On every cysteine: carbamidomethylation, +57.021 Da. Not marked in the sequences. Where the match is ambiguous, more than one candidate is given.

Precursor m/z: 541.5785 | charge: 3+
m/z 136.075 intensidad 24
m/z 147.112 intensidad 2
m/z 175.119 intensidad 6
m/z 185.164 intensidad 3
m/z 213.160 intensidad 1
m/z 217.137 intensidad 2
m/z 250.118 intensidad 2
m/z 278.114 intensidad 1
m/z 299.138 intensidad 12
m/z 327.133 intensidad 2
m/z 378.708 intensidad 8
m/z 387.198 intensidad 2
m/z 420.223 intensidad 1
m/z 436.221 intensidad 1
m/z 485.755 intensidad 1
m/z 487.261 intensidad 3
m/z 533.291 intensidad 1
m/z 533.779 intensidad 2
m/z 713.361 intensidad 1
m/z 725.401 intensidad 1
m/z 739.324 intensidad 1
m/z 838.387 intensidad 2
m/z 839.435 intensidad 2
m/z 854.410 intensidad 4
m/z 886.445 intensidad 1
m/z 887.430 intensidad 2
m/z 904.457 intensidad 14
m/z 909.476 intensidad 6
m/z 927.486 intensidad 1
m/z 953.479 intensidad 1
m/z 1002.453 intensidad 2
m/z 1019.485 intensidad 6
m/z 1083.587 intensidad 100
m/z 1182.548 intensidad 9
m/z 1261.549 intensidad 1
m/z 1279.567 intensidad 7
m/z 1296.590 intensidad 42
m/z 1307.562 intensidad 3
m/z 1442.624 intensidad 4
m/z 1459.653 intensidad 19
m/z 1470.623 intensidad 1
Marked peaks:
  136.075 Imm-Y
  175.119 y1
  250.118 internal YN-28
  278.114 internal YN
  299.138 a2
  327.133 b2
  487.261 y4
  713.361 y6-17
  886.445 y8-18
  887.430 y8-17
  904.457 y8
  1002.453 y9-17
  1019.485 y9
  1182.548 y10
  1279.567 y11-17
  1296.590 y11
  1442.624 y12-17
  1459.653 y12
Potential peptides:
#1 YYNYDSSSRPQSR: 99%
Modifications: none; Chemical formula: C69H99N21O25; Theoretical neutral mass: 1621.7121 Da; Error: +1.0 ppm; Share of listed intensity explained: 51%; Backbone bonds with an ion: 7 of 12; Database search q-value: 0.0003; Precursor neutral mass: 1621.714 Da; Residues the ladder does not order: S6-R9, P10-S12

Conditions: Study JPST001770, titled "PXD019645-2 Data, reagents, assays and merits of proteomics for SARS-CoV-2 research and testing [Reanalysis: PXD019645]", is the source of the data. Protein cleavage by trypsin. These spectra were measured on Orbitrap Fusion Lumos.